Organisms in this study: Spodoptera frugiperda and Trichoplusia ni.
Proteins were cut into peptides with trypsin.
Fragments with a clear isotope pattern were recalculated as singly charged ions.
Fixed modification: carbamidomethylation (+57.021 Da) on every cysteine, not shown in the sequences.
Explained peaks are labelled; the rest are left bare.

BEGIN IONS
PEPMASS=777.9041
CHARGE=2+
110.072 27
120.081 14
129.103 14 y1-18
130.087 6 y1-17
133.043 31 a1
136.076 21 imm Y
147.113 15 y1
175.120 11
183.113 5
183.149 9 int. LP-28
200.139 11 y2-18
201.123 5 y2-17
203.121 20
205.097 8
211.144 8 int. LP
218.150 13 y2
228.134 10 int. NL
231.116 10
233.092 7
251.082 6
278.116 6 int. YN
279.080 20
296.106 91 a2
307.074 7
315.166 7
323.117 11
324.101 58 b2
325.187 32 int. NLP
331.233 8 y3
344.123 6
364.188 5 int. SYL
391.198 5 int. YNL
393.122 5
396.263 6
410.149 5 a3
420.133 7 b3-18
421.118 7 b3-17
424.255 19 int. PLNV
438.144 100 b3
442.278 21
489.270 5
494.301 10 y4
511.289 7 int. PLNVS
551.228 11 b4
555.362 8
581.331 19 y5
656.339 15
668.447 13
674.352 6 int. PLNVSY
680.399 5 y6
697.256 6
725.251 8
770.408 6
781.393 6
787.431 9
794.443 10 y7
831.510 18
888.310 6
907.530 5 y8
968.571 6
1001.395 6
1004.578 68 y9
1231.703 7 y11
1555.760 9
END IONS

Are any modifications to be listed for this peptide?
No modification to report.

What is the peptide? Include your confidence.
CYNLPLNVSYLAK
Est. probability: 99%
Lower-ranked matches: nothing close

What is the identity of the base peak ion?
The peak at m/z 438.144 is assigned to b3, which represents the first 3 residues (CYN), charge 1+.

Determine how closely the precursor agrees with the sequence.
Using the theoretical m/z of 777.9029, one obtains an error of +1.6 ppm.

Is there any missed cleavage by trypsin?
Missed cleavages: none.

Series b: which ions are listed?
b2, b3 and b4.